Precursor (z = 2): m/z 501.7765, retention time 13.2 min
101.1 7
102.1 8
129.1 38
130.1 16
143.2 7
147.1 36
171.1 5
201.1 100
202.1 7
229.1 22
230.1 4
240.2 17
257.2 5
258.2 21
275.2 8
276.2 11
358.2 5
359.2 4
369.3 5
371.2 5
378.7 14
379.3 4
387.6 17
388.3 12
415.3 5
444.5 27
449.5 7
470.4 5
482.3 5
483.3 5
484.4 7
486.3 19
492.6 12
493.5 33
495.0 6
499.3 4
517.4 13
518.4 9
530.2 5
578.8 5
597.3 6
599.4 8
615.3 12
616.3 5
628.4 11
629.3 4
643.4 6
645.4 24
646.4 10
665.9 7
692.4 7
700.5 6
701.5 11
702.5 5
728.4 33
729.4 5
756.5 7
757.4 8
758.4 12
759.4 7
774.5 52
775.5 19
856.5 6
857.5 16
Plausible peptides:
* DIEKEIQK (99%)
Modifications: none; Theoretical neutral mass: 1001.5393 Da; Backbone bonds with an ion: 7 of 7; Precursor neutral mass: 1001.538 Da; Stretches of unproven order: none
Fragment annotation: 129.1 [y1-H2O], 147.1 [y1], 201.1 [a2], 229.1 [b2], 257.2 [y2-H2O], 258.2 [y2-NH3], 275.2 [y2], 358.2 [b3], 371.2 [y3-NH3], 378.7 [y6-H2O^2+], 388.3 [y3], 444.5 [y7^2+], 486.3 [b4], 492.6 [precursor-H2O^2+], 499.3 [y4-H2O], 517.4 [y4], 597.3 [b5-H2O], 615.3 [b5], 616.3 [b5 isotope], 628.4 [y5-NH3], 629.3 [y5-NH3 isotope], 645.4 [y5], 646.4 [y5 isotope], 728.4 [b6], 729.4 [b6 isotope], 756.5 [y6-H2O], 757.4 [y6-NH3], 774.5 [y6], 775.5 [y6 isotope], 856.5 [b7]

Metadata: Sample conditions: organism: Ruminiclostridium cellulolyticum + Desulfovibrio vulgaris + Methanospirillum hungatei + Methanosaeta concilii; strain: H10 + Hildenborough + JF-1 + GP6; material: cells (quad-culture cell pellet); medium: modified VM medium with 10 g/L cellulose. The digestion used trypsin. Spectra were recorded on LTQ Orbitrap Elite using HCD fragmentation. Expect fragment mass errors of up to 0.5 m/z.